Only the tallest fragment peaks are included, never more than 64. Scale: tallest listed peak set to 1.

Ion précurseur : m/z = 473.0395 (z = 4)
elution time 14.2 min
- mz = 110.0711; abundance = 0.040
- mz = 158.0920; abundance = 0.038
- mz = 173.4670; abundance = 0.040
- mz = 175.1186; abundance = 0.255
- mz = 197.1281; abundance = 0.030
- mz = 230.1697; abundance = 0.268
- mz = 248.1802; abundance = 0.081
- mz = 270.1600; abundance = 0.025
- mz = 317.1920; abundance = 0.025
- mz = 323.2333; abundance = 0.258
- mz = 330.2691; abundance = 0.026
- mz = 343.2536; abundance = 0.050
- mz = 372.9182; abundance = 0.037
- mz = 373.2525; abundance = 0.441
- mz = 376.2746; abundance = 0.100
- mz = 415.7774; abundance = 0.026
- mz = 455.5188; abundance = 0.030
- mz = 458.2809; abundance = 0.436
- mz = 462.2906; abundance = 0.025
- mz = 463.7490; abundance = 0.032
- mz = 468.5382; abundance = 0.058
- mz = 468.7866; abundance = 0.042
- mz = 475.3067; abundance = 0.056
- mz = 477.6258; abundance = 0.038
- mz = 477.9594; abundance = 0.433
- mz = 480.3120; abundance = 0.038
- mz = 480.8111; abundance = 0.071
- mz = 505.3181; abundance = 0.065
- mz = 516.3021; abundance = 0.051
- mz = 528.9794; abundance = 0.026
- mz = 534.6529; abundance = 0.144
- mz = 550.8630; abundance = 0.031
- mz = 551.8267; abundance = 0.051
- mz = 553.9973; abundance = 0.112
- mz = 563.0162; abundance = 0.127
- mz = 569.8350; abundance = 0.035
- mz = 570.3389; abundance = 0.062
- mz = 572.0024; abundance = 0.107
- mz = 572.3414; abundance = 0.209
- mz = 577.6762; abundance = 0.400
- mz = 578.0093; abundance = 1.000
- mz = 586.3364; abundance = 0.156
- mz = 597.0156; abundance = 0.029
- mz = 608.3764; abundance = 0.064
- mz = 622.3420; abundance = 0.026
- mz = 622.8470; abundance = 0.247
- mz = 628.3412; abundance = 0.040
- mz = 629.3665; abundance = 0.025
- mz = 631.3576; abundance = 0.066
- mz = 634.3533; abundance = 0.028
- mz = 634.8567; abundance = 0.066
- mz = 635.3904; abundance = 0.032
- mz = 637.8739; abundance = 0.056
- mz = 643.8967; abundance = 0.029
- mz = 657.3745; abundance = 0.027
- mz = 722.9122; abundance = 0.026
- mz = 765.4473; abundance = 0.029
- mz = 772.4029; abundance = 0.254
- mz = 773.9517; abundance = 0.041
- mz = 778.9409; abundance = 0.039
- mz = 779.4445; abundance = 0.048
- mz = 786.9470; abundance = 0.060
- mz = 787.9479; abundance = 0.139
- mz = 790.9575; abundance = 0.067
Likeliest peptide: [TMT6plex]-LDQADK[TMT6plex]DK[TMT6plex]LR [0.99]
Theoretical neutral mass: 1888.1350 Da
Mass error: -3.3 ppm
Matched intensity: 50%
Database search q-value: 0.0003
Source protein: Heat shock protein 70-like protein (CTHT_0007430, G0RYP6)
Residues: 561-570
Taxon: Chaetomium thermophilum
Stretches of unproven order: K6-D7
Peak labels: 373.25 is y5(3+) | 458.28 is b2 | 477.96 is y8(3+) | 230.17 is tag ion | 323.23 is y3(2+) | 175.12 is y1 | 772.40 is b5 | 622.85 is b7(2+) | 572.34 is b9(3+) | 586.34 is b3 | 534.65 is b8(3+) | 608.38 is y6-NH3(2+) | 468.54 is p-H2O(4+) | 516.30 is y9(3+) | 343.25 is b1 | 468.79 is p-NH3(4+) | 773.95 is y9(2+) | 158.09 is y1-NH3 | 550.86 is y5-NH3(2+) | 643.90 is y7-NH3(2+) | 657.37 is b4

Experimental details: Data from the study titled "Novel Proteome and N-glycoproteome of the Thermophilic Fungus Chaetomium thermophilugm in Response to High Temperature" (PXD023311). Species: Thermochaetoides thermophila. Sample details: strain: CGMCC 3.17990; material: mycelium; medium: CCM medium; time: 3 days growth; temperature: 30, 50 and 55 °C mixed in one TMT set; fraction: 6. Proteolysis was carried out with trypsin. Recorded with HCD fragmentation (instrument: Q Exactive Plus).